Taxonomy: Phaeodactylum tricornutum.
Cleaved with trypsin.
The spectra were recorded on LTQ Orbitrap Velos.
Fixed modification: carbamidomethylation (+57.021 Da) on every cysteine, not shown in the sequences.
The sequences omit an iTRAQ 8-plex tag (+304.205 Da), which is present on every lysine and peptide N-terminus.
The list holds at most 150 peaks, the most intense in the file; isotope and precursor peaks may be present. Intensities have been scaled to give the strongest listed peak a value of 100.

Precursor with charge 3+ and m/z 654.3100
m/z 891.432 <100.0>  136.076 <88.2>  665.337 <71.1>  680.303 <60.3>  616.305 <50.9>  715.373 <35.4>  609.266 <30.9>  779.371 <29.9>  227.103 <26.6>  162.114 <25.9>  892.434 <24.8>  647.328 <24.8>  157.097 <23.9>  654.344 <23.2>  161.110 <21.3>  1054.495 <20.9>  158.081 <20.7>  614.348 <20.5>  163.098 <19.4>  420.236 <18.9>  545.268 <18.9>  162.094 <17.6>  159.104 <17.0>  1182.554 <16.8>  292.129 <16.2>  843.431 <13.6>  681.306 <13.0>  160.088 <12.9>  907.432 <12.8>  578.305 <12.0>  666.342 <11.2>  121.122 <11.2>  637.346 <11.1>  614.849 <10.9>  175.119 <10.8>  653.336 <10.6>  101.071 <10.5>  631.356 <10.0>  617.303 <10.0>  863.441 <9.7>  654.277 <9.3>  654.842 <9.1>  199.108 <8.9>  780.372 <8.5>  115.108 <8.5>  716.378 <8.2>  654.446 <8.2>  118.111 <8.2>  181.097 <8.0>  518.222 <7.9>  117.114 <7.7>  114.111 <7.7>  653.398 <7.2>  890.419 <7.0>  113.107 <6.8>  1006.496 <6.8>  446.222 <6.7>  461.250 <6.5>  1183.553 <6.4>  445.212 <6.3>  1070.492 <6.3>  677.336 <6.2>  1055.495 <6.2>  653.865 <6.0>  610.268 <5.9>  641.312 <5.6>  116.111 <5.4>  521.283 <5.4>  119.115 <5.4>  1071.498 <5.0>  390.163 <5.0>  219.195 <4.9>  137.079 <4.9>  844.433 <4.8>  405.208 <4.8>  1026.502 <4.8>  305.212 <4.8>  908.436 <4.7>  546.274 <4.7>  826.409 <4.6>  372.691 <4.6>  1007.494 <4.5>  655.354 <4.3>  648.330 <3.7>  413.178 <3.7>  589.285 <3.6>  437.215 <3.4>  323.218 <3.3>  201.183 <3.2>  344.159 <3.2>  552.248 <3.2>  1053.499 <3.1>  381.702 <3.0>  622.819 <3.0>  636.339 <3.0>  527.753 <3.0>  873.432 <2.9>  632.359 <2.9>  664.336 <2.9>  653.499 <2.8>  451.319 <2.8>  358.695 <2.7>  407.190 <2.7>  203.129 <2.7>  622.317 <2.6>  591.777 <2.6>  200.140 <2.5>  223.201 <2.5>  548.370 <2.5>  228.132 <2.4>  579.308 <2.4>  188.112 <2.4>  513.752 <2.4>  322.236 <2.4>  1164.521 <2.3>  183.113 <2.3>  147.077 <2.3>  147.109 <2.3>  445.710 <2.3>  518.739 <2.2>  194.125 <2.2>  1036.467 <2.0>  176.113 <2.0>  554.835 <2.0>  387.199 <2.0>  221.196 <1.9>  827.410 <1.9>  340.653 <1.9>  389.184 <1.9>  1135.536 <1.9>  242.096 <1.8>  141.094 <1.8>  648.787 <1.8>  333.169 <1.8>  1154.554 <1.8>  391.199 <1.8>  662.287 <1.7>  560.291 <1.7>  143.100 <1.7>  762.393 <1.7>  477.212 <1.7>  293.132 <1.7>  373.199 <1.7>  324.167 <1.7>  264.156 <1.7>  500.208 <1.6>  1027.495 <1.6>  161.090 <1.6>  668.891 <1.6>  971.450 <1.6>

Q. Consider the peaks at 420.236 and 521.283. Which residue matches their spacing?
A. Here the gap is 101.047, a match for threonine (T) with its residue mass of 101.048.

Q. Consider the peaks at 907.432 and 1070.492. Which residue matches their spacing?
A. Delta = 163.060; match: tyrosine (Y) (residue mass 163.063).

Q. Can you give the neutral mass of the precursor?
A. (m/z − 1.00728) × 3 = 1959.908 Da.

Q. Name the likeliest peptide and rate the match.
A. {"DTGSPEYQVAGM(+15.99)TER": "99%"}

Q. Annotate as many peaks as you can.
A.
y1	175.119
y3	405.208
y4	552.248
y5	609.266
y6	680.303
y6++	340.653
y7	779.371
y8	907.432
y9	1070.492
y11++	648.787
b1	420.236
b2	521.283
b3	578.305
b4	665.337
b5	762.393
b6	891.432
b7	1054.495
b8	1182.554
y3-H2O	387.199
y5-CH4SO	545.268
y6-CH4SO	616.305
y6-H2O	662.287
y7-CH4SO	715.373
y8-CH4SO	843.431
y8-H2O++	445.212
y9-CH4SO	1006.496
y10-CH4SO	1135.536
b3-H2O	560.291
b4-H2O	647.328
b6-H2O	873.432
b7-H2O	1036.467
b8-H2O	1164.521
a4	637.346
a6	863.441
a7	1026.502
a8	1154.554
internal PE-CO	199.108
internal QV-CO	200.140
internal PE	227.103
internal QV	228.132
internal YQ	292.129
internal PEY	390.163
internal YQV	391.199
internal PEYQ	518.222
Imm-Q	101.071
Imm-Y	136.076
whole tag	305.212
reporter	113.107
reporter	114.111
reporter	115.108
reporter	116.111
reporter	117.114
reporter	118.111
reporter	119.115
reporter	121.122
Imm-Y iso1	137.079
internal YQ iso1	293.132
y8-H2O++ iso1	445.710
y5-CH4SO iso1	546.274
b3 iso1	579.308
y5 iso1	610.268
y6-CH4SO iso1	617.303
b4-H2O iso1	648.330
b4 iso1	666.342
y6 iso1	681.306
y7-CH4SO iso1	716.378
y7 iso1	780.372
y8-CH4SO iso1	844.433
b6 iso1	892.434
y8 iso1	908.436
y9-CH4SO iso1	1007.494
b7 iso1	1055.495
y9 iso1	1071.498
b8 iso1	1183.553

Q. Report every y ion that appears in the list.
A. y1, y3, y4, y5, y6, y7, y8, y9 and y11.

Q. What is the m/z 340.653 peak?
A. The peak at m/z 340.653 is the ion y6++, which here means the last 6 residues (AGMTER), charge 2+.

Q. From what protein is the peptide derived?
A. 30S ribosomal protein S15 (PTTT1_LOCUS47461, A0A8J9SE91), residues 18 to 32.

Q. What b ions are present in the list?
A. b1, b2, b3, b4, b5, b6, b7 and b8.